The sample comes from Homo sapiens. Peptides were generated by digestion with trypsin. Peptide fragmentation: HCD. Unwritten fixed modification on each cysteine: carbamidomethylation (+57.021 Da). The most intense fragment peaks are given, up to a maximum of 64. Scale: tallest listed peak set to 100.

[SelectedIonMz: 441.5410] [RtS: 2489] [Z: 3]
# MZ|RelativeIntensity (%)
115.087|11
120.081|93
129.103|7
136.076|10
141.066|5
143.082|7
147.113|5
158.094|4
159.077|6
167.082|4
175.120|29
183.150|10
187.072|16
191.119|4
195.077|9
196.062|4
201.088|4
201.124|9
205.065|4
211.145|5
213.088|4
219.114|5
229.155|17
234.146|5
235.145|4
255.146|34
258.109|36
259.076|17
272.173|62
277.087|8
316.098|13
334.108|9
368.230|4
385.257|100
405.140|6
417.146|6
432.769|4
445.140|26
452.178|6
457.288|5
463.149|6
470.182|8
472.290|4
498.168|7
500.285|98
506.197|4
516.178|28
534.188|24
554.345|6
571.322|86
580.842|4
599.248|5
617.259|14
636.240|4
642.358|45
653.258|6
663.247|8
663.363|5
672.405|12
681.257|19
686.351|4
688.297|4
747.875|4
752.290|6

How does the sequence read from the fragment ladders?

The neutral mass of the precursor (m/z 441.5410, 3+) is 1321.601 Da.

y-ion series, C-terminus onward, starting at 19.018 (water plus a proton):
y1 175.120: +156.102 = R
y2 272.173: +97.053 = P
y3 385.257: +113.084 = L/I
y4 500.285: +115.028 = D
y5 571.322: +71.037 = A
y6 642.358: +71.036 = A
The last y ion falls 680.25 short of MH+, which corresponds to a gap, left open

b fragments, read from the N-terminus, starting with one proton (1.007):
b2 277.087: +276.080 = a gap consistent with E + M(+15.99)
b3 334.108: +57.021 = G
b4 463.149: +129.041 = E
b5 534.188: +71.039 = A
b6 681.257: +147.069 = F
b7 752.290: +71.033 = A

What the steps support is {276.080}GEAFAADLPR; they leave the rest open. I and L are not distinguished.

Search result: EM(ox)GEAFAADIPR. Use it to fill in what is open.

276.080: EM(ox), 276.078 by calculation
Peptide mass: 1321.597 Da (calculated).

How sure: firm
Fragment matches:
int. AA-CO 115.087
immonium F 120.081
int. AA 143.082
y(1)-NH3 158.094
int. GE-CO 159.077
y(1) 175.120
int. IP-CO 183.150
int. GE 187.072
int. AF-CO 191.119
int. EA 201.088
int. M(ox)G 205.065
int. IP 211.145
b(2)-CH4SO 213.088
int. AF 219.114
y(2)-NH3 255.146
int. GEA 258.109
b(2)-H2O 259.076
y(2) 272.173
b(2) 277.087
b(3)-H2O 316.098
b(3) 334.108
y(3)-NH3 368.230
y(3) 385.257
b(4)-H2O 445.140
b(4) 463.149
y(4) 500.285
a(5) 506.197
b(5)-H2O 516.178
b(5) 534.188
y(5) 571.322
b(6)-CH4SO 617.259
y(6) 642.358
a(6) 653.258
b(6)-H2O 663.247
b(6) 681.257
b(7)-CH4SO 688.297
b(7) 752.290